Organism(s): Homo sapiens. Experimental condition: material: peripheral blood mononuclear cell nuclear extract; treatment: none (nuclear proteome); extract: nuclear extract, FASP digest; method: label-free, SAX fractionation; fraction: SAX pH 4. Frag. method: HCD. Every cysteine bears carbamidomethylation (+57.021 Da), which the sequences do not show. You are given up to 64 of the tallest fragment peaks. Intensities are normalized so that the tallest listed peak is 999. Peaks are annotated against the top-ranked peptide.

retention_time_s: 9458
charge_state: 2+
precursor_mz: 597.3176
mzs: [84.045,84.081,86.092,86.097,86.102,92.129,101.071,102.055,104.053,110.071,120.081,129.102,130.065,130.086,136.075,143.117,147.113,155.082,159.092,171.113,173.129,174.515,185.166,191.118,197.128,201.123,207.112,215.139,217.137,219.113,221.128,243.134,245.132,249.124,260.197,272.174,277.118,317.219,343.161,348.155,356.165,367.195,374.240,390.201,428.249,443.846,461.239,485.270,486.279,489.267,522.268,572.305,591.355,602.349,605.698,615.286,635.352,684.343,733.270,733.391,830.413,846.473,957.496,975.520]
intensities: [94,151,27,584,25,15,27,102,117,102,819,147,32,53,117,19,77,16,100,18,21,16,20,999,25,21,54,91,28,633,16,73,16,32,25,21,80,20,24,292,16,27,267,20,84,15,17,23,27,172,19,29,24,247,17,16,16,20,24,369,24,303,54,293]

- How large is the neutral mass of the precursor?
  Computed: 1192.621 Da. Method: (m/z − 1.00728) × 2.

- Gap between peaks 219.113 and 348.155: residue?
  It works out to 129.042, which fits glutamate (E) (residue mass 129.043).

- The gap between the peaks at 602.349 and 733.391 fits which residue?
  Observed 131.042, residue mass 131.040, matched to methionine (M).

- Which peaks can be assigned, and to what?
  147.11 y1
260.20 y2
317.22 y3
374.24 y4
489.27 y5
602.35 y6
733.39 y7
367.20 y7^2
846.47 y8
975.52 y9
219.11 b2
348.16 b3
461.24 b4
129.10 y1-H2O
130.09 y1-NH3
191.12 a2
143.12 internal GL-CO
171.11 internal GL
215.14 internal EL-CO
217.14 internal LM-CO
243.13 internal EL
245.13 internal LM
249.12 internal FE-CO
277.12 internal FE
343.16 internal LDGG
390.20 internal FEL
84.05 E-H2O immonium
84.08 K-NH3 immonium
86.10 L/I immonium
102.06 E immonium
104.05 M immonium
120.08 F immonium

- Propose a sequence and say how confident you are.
  AFELMLDGGLK (very high)

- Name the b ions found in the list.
  b2, b3 and b4.